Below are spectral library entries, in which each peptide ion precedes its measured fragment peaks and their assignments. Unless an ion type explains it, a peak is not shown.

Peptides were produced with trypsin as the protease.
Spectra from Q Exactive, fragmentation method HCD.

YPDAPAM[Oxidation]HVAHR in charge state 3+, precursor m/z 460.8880
110.071	35	imm H
112.087	10	imm R-17
136.076	100	imm Y
158.092	9	y1-17
175.119	80	y1
383.215	31	y3
435.737	36	y8-64^2
467.737	23	y8^2
482.283	21	y4
503.255	13	y9^2
619.345	18	y5
870.470	10	y8-64
Confidence: very high, 99%

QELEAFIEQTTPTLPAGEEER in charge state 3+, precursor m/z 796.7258
120.081	42	imm F
175.119	16	y1
230.114	10	a2
240.098	14	b2-18
243.134	16	internal EL
258.108	18	b2
304.163	10	y2
314.171	9	internal LEA
354.166	9	b3-17
371.193	7	b3
394.183	18	y7^2
483.205	13	b4-17
549.775	9	y10^2
554.246	12	b5-17
700.328	11	b6-18
701.314	9	b6-17
718.339	21	b6
787.358	89	y7
813.407	9	b7-18
831.426	13	b7
900.435	9	y8
1001.494	9	y9
1080.522	11	y10-18
1098.539	100	y10
Confidence: very high, 99%

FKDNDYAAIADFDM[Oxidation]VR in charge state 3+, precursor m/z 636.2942
120.081	61	imm F
136.075	60	imm Y
175.118	69	y1
357.223	37	y3-64
421.223	18	y3
472.249	24	y4-64
536.248	33	y4
619.319	71	y5-64
620.257	18	b5
683.316	55	y5
693.316	25	y12-17^2
734.343	85	y6-64
783.323	21	b6
798.349	54	y6
805.381	100	y7-64
854.367	34	b7
869.375	69	y7
908.384	18	b8-17
918.465	23	y8-64
925.402	81	b8
Confidence: very high, 99%